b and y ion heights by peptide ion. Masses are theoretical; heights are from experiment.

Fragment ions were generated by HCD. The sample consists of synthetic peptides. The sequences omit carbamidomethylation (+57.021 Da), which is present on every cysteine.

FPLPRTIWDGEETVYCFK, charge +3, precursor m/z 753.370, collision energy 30
147.113 : 12.0 y1;
245.128 : 42.0 b2;
294.181 : 17.0 y2;
358.213 : 13.0 b3;
358.675 : 2.0 y5^2+;
413.253 : 3.0 b7^2+;
454.212 : 26.0 y3;
563.806 : 14.0 b9^2+;
592.317 : 5.0 b10^2+;
617.275 : 55.0 y4;
656.838 : 12.0 b11^2+;
716.344 : 27.0 y5;
721.359 : 15.0 b12^2+;
771.883 : 5.0 b13^2+;
817.391 : 41.0 y6;
825.498 : 17.0 b7;
902.422 : 2.0 y14^2+;
946.434 : 29.0 y7;
950.949 : 100.0 y15^2+;
1007.491 : 46.0 y16^2+;
1011.577 : 8.0 b8;
1056.017 : 34.0 y17^2+;
1056.498 : 40.0 b17^2+;
1075.476 : 5.0 y8;
1126.604 : 11.0 b9;
1132.498 : 25.0 y9;
1183.626 : 6.0 b10;
1247.525 : 10.0 y10;
1312.668 : 7.0 b11;
1433.604 : 2.0 y11

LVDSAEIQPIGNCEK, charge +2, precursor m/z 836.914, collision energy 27
147.113 : 2.0 y1;
213.160 : 11.0 b2;
276.155 : 1.0 y2;
328.187 : 9.0 b3;
415.219 : 4.0 b4;
436.186 : 5.0 y3;
486.256 : 6.0 b5;
550.229 : 4.0 y4;
607.250 : 25.0 y5;
615.298 : 24.0 b6;
720.334 : 3.0 y6;
728.383 : 12.0 b7;
817.387 : 100.0 y7;
856.441 : 8.0 b8;
945.446 : 21.0 y8;
953.494 : 1.0 b9;
1058.530 : 21.0 y9;
1066.578 : 2.0 b10;
1187.573 : 18.0 y10;
1258.610 : 7.0 y11;
1345.642 : 5.0 y12;
1460.669 : 14.0 y13

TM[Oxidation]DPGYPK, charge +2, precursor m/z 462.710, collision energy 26
147.113 : 4.0 y1;
244.166 : 57.0 y2;
249.090 : 26.0 b2;
281.155 : 2.0 y5^2+;
364.117 : 24.0 b3;
407.229 : 4.0 y3;
412.186 : 10.0 y7^2+;
464.250 : 4.0 y4;
518.192 : 2.0 b5;
561.303 : 100.0 y5;
676.330 : 62.0 y6;
681.255 : 19.0 b6;
823.365 : 13.0 y7

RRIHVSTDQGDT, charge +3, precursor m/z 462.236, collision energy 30
120.066 : 22.0 y1;
235.092 : 5.0 y2;
282.180 : 2.0 b4^2+;
331.714 : 2.0 b5^2+;
375.230 : 2.0 b6^2+;
425.754 : 5.0 b7^2+;
483.267 : 100.0 b8^2+;
547.297 : 21.0 b9^2+;
575.807 : 31.0 b10^2+;
633.321 : 61.0 b11^2+

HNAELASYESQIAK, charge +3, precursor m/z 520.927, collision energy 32
147.113 : 24.0 y1;
218.150 : 27.0 y2;
252.109 : 30.0 b2;
273.666 : 2.0 y5^2+;
283.140 : 3.0 b5^2+;
318.659 : 4.0 b6^2+;
323.146 : 14.0 b3;
331.234 : 20.0 y3;
362.175 : 5.0 b7^2+;
419.719 : 6.0 y7^2+;
452.189 : 83.0 b4;
459.293 : 6.0 y4;
546.325 : 66.0 y5;
565.273 : 100.0 b5;
636.310 : 60.0 b6;
675.367 : 95.0 y6;
723.342 : 33.0 b7;
838.430 : 45.0 y7;
886.405 : 5.0 b8;
925.463 : 29.0 y8;
996.500 : 5.0 y9

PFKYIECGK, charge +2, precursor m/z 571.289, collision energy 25
147.113 : 5.0 y1;
204.134 : 7.0 y2;
245.128 : 54.0 b2;
364.165 : 22.0 y3;
373.223 : 25.0 b3;
449.229 : 41.0 y7^2+;
493.208 : 18.0 y4;
522.763 : 39.0 y8^2+;
536.287 : 21.0 b4;
606.292 : 31.0 y5;
649.371 : 9.0 b5;
769.355 : 100.0 y6;
778.413 : 11.0 b6;
897.450 : 91.0 y7;
938.444 : 5.0 b7;
995.466 : 4.0 b8;
1044.518 : 25.0 y8

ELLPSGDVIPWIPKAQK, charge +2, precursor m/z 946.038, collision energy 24
243.134 : 14.0 b2;
275.171 : 1.0 y2;
346.208 : 2.0 y3;
356.218 : 5.0 b3;
571.356 : 35.0 y5;
684.440 : 4.0 y6;
712.351 : 2.0 b7;
768.433 : 100.0 y14^2+;
811.420 : 10.0 b8;
824.975 : 21.0 y15^2+;
870.520 : 1.0 y7;
881.517 : 1.0 y16^2+;
924.504 : 18.0 b9;
967.572 : 56.0 y8;
1080.656 : 9.0 y9;
1179.725 : 4.0 y10;
1207.636 : 2.0 b11;
1294.752 : 2.0 y11;
1320.720 : 8.0 b12;
1351.773 : 2.0 y12;
1438.805 : 2.0 y13;
1535.858 : 17.0 y14